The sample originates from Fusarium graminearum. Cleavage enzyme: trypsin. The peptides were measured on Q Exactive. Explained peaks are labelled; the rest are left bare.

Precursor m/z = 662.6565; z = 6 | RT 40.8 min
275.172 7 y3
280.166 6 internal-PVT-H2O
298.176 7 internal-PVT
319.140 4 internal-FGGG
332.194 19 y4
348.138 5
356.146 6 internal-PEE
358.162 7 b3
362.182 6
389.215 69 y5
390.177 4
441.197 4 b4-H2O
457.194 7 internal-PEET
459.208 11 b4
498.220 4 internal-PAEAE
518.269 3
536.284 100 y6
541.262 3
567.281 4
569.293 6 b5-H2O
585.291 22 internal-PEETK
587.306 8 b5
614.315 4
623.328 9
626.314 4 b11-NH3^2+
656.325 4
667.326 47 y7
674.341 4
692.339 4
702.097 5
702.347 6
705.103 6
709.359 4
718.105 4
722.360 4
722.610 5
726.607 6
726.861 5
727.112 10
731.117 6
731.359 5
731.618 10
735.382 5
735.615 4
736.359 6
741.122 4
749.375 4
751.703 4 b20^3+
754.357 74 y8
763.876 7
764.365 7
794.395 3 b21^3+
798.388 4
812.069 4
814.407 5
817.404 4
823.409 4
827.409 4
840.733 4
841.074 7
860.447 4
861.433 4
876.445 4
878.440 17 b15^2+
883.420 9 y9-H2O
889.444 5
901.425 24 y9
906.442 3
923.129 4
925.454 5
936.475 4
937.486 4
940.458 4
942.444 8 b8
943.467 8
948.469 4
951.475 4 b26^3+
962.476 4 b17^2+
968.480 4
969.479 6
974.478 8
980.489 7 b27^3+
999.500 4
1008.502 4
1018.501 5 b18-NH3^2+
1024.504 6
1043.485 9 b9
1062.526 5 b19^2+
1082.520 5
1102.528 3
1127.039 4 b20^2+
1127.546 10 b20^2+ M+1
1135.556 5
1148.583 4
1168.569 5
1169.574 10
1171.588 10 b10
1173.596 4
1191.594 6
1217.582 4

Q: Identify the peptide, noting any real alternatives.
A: VEETKPEETKPEETKPAEAEKPVTSSSMFSMFGGGAK (confidence 0.99)

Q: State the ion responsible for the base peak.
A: The identity of the m/z 536.284 peak is y6: the last 6 residues (FGGGAK), charge 1+.

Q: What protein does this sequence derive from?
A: RanBD1 domain-containing protein (FUG_LOCUS133134, A0A4E9DW41, Gibberella zeae), residues 16 to 52.